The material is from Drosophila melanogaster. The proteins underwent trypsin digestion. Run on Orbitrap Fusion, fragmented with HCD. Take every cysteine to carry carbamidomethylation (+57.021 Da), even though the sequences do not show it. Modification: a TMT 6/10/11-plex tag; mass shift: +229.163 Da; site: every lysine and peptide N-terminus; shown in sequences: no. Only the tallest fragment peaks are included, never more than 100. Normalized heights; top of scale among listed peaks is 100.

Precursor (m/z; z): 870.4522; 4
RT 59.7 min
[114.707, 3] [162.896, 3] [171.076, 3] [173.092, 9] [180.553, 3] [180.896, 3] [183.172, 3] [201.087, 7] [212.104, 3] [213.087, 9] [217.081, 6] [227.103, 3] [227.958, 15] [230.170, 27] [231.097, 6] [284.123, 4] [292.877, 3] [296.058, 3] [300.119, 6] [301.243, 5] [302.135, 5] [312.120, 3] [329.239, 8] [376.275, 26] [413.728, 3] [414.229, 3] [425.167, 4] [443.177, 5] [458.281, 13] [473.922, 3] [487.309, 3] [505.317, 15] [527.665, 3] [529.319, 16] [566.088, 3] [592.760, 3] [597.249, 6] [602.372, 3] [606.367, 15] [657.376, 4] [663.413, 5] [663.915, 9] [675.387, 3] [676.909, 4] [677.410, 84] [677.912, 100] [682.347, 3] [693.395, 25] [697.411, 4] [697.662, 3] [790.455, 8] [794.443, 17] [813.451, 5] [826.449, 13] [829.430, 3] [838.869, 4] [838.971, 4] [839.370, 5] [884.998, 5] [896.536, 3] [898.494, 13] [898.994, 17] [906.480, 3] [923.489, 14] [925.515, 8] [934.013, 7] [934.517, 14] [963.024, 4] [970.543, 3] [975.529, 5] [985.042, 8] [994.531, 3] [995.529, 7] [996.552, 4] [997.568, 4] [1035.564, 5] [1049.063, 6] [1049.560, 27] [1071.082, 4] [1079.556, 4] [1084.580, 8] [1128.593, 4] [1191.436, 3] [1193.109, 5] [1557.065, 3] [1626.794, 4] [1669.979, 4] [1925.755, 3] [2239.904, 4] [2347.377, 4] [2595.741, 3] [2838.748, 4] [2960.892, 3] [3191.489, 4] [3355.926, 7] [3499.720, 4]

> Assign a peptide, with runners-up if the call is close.
1. VEAPAEVAKPESEATEASETAETSTEK [99%]

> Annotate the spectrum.
173.09 is internal AT; 201.09 is internal EA; 213.09 is internal TE-H2O; 217.08 is internal ES; 227.10 is internal PE; 230.17 is whole tag; 231.10 is internal TE; 284.12 is internal EAT-H2O; 301.24 is a1; 302.14 is internal EAT; 329.24 is b1; 376.28 is y1; 443.18 is internal PESE; 458.28 is b2; 487.31 is y2-H2O; 505.32 is y2; 529.32 is b3; 606.37 is y3; 675.39 is y4-H2O; 677.41 is b9^2+; 677.91 is b9^2+ isotope; 693.40 is y4; 697.41 is b5; 790.46 is b11^2+; 794.44 is y5; 826.45 is b6; 898.49 is b13^2+; 898.99 is b13^2+ isotope; 923.49 is y6; 925.52 is b7; 934.01 is b14^2+; 934.52 is b14^2+ isotope; 975.53 is b15-H2O^2+; 994.53 is y7; 996.55 is b8; 1049.06 is b16^2+; 1084.58 is b17^2+